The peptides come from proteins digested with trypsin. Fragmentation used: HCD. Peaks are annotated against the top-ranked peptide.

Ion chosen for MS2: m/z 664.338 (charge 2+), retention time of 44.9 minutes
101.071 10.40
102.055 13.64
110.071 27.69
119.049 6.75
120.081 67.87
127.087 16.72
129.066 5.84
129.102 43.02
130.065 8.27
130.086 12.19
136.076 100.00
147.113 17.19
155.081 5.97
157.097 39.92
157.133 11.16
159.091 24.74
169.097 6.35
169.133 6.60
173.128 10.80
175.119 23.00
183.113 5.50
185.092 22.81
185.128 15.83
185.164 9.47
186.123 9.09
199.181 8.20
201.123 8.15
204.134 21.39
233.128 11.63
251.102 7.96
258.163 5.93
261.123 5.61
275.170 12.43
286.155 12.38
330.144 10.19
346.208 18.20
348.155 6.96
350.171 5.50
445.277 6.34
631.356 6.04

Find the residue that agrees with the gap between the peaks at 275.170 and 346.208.
Observed 71.038, residue mass 71.037, matched to alanine (A).

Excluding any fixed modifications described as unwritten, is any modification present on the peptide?
None to report.

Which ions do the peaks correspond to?
101.071,internal AG-28
129.066,internal AG
129.102,y1-18
130.086,y1-17
136.076,immonium Y
147.113,y1
157.097,a2
159.091,immonium W
185.092,b2
186.123,y2-18
204.134,y2
233.128,internal PY-28
251.102,internal YS
261.123,internal PY
275.170,y3
286.155,internal VW
330.144,b3-18
346.208,y4
348.155,b3
350.171,internal SYV
445.277,y5
631.356,y6

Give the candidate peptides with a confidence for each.
- SPYSYVWVAAGK [firm, 99%]

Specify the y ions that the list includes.
y1, y2, y3, y4, y5 and y6.